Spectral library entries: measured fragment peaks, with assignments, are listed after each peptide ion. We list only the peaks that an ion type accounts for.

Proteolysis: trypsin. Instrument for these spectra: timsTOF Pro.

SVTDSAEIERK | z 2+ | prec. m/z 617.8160
407.725 3 y7-H2O 2+
515.763 5 y9-H2O 2+
545.334 18 y4
574.298 11 y10 2+
608.809 5 precursor-H2O 2+
674.377 28 y5
745.419 18 y6
832.447 19 y7
929.468 8 y8-H2O
947.471 22 y8
1030.510 4 y9-H2O
1048.522 94 y9
1234.624 100 precursor
Assignment confidence: 99%

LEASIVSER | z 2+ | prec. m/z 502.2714
314.165 9 b3
490.259 20 y4
603.336 7 y5
690.382 10 y6
743.405 15 y7-H2O
761.410 100 y7
872.426 14 y8-H2O
890.442 56 y8
Assignment confidence: 99%

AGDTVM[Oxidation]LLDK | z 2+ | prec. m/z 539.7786
488.303 43 y4
591.237 17 b6
635.335 87 y5
734.403 100 y6
835.440 88 y7
932.461 26 y8-H2O
950.472 54 y8
989.488 23 y9-H2O
1007.501 100 y9
Assignment confidence: 99%

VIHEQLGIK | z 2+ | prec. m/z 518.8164
350.223 10 b3
403.736 7 y7-H2O 2+
469.278 7 y8 2+
669.395 6 y6-H2O
687.397 51 y6
720.397 8 b6
777.426 10 b7
824.454 100 y7
890.494 12 b8
Assignment confidence: 90%